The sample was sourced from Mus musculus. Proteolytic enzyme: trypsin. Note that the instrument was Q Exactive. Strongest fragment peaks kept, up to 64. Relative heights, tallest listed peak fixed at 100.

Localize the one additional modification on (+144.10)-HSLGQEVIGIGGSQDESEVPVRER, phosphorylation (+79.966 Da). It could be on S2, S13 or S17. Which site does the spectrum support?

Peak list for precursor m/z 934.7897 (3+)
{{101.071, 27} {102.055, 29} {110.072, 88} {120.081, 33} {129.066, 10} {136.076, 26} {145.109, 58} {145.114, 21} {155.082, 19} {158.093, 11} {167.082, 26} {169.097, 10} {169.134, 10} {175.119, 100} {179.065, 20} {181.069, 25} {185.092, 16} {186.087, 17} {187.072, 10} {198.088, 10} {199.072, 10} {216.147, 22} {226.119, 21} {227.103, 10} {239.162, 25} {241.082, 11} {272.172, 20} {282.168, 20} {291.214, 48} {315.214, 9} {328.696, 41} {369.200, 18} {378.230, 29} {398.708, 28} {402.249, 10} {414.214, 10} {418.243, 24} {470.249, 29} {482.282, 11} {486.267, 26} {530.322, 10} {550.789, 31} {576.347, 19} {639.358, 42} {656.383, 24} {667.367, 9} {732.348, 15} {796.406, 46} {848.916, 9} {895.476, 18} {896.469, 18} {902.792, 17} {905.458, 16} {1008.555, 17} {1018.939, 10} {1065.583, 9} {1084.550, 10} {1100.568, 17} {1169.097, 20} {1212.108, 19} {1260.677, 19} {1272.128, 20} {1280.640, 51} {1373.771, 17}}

Agreement with y8++ at 486.267, y9++ at 550.789 and y9 at 1100.568 is found for S13 but not for S17. b2 at 369.200, b6++ at 398.708 and b6 at 796.406: consistent with S13, not with S2. Site assignment: S13 ((+144.10)-HSLGQEVIGIGGS(+79.97)QDESEVPVRER).

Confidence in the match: 98%
Marked peaks: y1 at 175.119; y5 at 656.383; y5++ at 328.696; y6++ at 378.230; y8++ at 486.267; y9 at 1100.568; y9++ at 550.789; b1 at 282.168; b2 at 369.200; b3 at 482.282; b5 at 667.367; b6 at 796.406; b6++ at 398.708; b7 at 895.476; b8 at 1008.555; b9 at 1065.583; y1-NH3 at 158.093; y5-NH3 at 639.358; y16-H3PO4++ at 848.916; y17-H3PO4++ at 905.458; y23-H3PO4++ at 1212.108; int. GQ at 186.087; imm Q at 101.071; imm E at 102.055; imm H at 110.072; tag ion at 145.109